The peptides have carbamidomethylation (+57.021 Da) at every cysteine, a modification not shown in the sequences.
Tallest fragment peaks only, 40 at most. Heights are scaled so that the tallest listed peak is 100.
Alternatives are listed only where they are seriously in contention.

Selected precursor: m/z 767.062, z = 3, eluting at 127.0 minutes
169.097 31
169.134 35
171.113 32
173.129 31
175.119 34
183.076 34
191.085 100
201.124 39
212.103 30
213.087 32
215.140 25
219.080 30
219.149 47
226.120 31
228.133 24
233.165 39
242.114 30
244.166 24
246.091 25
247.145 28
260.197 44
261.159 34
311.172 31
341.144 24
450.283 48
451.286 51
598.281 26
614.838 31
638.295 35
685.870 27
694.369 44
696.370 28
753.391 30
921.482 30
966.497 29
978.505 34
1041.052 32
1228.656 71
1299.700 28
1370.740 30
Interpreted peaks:
ion	m/z
y11	1228.656
y11++	614.838
y12	1299.700
y13	1370.740
y13++	685.870
y20++	1041.052
y20+++	694.369
b2	219.080
a2	191.085
internal-APG	226.120
internal-PGS	242.114
Proposed peptides: {"M(ox)APGSLENLAAPIDDRALSVDK": 0.60, "anything else": 0.40}

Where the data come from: Species in the dataset: Caenorhabditis elegans and Homo sapiens. The protease here was trypsin. The spectra come from Q Exactive HF, and fragmentation was by HCD.